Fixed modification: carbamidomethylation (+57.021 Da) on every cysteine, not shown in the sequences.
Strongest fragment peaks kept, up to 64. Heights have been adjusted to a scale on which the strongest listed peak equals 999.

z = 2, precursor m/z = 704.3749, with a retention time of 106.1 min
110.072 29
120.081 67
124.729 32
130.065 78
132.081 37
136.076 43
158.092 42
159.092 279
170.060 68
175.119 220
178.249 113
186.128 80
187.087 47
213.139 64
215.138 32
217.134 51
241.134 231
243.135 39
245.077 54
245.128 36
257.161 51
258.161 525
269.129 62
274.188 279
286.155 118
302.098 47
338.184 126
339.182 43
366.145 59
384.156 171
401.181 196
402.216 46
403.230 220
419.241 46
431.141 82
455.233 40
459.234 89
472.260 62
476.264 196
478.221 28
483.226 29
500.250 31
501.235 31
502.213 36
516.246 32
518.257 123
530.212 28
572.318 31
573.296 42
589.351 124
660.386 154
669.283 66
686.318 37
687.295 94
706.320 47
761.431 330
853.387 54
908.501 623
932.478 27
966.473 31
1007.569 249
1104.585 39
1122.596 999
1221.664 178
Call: WVDVFTAIGPFR
Chance of being right: 0.99
Could also be: -
Modified residues: none
Mass error: +0.4 ppm
Explained intensity: 63%
Protein: Uncharacterized protein (Moth_0353, Q2RLK2)
Protein positions: 4-15
Organism: Moorella thermoacetica
Precursor neutral mass: 1406.735 Da
Order not fixed by the main ion series: P10-F11
Peaks accounted for:
110.072 29 unknown
120.081 67 imm(F)
124.729 32 unknown
130.065 78 unknown
132.081 37 unknown
136.076 43 unknown
158.092 42 y1-NH3
159.092 279 imm(W)
170.060 68 unknown
175.119 220 y1
178.249 113 unknown
186.128 80 unknown
187.087 47 unknown
213.139 64 unknown
215.138 32 unknown
217.134 51 internal-PF-CO
241.134 231 unknown
243.135 39 unknown
245.077 54 unknown
245.128 36 internal-PF
257.161 51 unknown
258.161 525 a2
269.129 62 unknown
274.188 279 unknown
286.155 118 b2
302.098 47 unknown
338.184 126 unknown
339.182 43 unknown
366.145 59 unknown
384.156 171 unknown
401.181 196 b3
402.216 46 y3-NH3
403.230 220 unknown
419.241 46 y3
431.141 82 unknown
455.233 40 unknown
459.234 89 y4-NH3
472.260 62 a4
476.264 196 y4
478.221 28 unknown
483.226 29 unknown
500.250 31 b4
501.235 31 unknown
502.213 36 unknown
516.246 32 unknown
518.257 123 unknown
530.212 28 unknown
572.318 31 y5-NH3
573.296 42 unknown
589.351 124 y5
660.386 154 y6
669.283 66 unknown
686.318 37 unknown
687.295 94 unknown
706.320 47 unknown
761.431 330 y7
853.387 54 unknown
908.501 623 y8
932.478 27 unknown
966.473 31 unknown
1007.569 249 y9
1104.585 39 y10-H2O
1122.596 999 y10
1221.664 178 y11

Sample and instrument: In terms of species, the sample is from Moorella thermoacetica ATCC 39073. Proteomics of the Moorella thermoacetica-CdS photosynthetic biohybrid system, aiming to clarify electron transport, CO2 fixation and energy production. Recorded for this sample: strain: ATCC 39073. Protein cleavage by trypsin. Measured on Orbitrap Fusion Lumos (HCD).